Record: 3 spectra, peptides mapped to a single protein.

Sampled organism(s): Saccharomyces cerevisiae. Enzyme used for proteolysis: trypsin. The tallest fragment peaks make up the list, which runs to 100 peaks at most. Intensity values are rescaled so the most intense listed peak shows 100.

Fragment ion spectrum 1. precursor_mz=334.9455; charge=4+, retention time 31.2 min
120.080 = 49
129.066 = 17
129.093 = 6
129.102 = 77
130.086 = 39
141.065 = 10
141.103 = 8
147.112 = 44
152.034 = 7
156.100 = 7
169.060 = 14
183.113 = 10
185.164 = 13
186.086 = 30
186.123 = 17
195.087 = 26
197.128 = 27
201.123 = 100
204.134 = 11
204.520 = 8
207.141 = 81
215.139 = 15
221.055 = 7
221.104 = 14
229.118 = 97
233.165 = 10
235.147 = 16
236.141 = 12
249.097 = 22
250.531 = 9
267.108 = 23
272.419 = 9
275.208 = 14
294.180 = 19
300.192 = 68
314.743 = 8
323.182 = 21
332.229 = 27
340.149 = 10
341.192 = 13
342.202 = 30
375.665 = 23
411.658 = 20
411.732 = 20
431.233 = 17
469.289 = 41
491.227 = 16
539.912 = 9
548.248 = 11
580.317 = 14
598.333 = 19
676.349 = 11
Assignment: LDLVGQLEHGKK
Confidence in the match: 99%
Interpreted peaks:
201.12: a2
229.12: b2
129.10: y1-H2O
147.11: y1
469.29: y4
130.09: y1-NH3
342.20: b3
332.23: y3
323.18: int. HGK
411.73: y7-NH3²⁺
598.33: y5
235.15: y4²⁺
275.21: y2
580.32: y5-H2O

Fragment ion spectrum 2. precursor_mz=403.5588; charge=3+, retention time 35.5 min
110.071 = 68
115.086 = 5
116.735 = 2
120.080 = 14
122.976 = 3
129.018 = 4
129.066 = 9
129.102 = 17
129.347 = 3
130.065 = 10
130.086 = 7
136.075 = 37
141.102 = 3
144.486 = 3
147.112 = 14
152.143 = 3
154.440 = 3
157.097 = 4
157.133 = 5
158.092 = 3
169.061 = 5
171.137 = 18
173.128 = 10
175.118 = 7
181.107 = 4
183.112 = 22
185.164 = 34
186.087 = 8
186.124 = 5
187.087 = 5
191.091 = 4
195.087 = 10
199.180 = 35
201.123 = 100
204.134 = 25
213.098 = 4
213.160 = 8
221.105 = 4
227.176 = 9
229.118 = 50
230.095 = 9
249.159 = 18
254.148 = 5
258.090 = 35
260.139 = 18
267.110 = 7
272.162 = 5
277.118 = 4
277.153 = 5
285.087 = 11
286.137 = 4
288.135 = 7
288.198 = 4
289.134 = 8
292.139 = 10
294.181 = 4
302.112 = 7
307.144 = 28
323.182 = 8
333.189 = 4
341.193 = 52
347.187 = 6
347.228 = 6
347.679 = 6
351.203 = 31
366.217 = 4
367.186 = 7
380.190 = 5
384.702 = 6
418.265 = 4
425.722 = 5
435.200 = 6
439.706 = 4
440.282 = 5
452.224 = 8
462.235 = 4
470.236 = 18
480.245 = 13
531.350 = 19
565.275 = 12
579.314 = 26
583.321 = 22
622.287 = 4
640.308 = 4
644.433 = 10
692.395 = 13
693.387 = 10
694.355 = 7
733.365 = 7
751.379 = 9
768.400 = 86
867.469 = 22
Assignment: LDLVGQLEHGK
Confidence in the match: 99%
Interpreted peaks:
201.12: a2
768.40: y7
110.07: imm H
341.19: y3
229.12: b2
185.16: int. LV-CO
204.13: y2
867.47: y8
583.32: y5
470.24: y4
129.10: y1-H2O
147.11: y1
195.09: int. HG
751.38: y7-NH3
186.09: int. GQ
213.16: int. LV
452.22: y4-H2O
323.18: y3-H2O
267.11: int. EH
694.36: y6-NH3
130.09: y1-NH3
347.68: y6-NH3²⁺
347.19: y6-H2O²⁺
384.70: y7²⁺
380.19: int. LEH
186.12: y2-H2O
425.72: y8-NH3²⁺
157.10: int. VG
158.09: int. GQ-CO
Further peaks fit a co-eluting peptide: LLVEFGK/2 at m/z 403.24, with b2 227.18, y3 351.20, y4 480.25, y5 579.31, y6 692.40

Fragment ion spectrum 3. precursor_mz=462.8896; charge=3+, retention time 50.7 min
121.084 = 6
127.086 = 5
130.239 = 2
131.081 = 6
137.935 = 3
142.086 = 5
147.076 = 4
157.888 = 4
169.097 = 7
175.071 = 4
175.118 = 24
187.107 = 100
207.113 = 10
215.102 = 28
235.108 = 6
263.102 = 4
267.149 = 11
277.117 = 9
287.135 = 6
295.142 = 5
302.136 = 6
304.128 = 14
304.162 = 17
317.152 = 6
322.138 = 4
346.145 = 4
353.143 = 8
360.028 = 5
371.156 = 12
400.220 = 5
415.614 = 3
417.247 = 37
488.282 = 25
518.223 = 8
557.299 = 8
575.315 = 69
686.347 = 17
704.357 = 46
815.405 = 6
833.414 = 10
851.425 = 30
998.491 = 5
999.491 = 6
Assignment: DVSSFFESAIER
Confidence in the match: 99%
Interpreted peaks:
187.11: a2
575.32: y5
704.36: y6
417.25: y3
851.43: y7
215.10: b2
488.28: y4
175.12: y1
686.35: y6-H2O
304.16: y2
304.13: int. SSF-H2O
371.16: b4-H2O
267.15: int. FF-CO
207.11: int. SF-CO
833.41: y7-H2O
277.12: int. FE
557.30: y5-H2O
518.22: b5-H2O
235.11: int. SF
302.14: b3
287.14: y2-NH3
295.14: int. FF
998.49: y8
400.22: y3-NH3
175.07: int. SS
322.14: int. SSF
147.08: int. SS-CO

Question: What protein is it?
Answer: Enhancer of translation termination 1 (ETT1, Q08421).

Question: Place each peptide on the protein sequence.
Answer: DVSSFFESAIER (132-143), LDLVGQLEHGK (186-196), LDLVGQLEHGKK (186-197).

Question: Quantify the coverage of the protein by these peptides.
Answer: Residue count: 24 covered of 412 total (6%).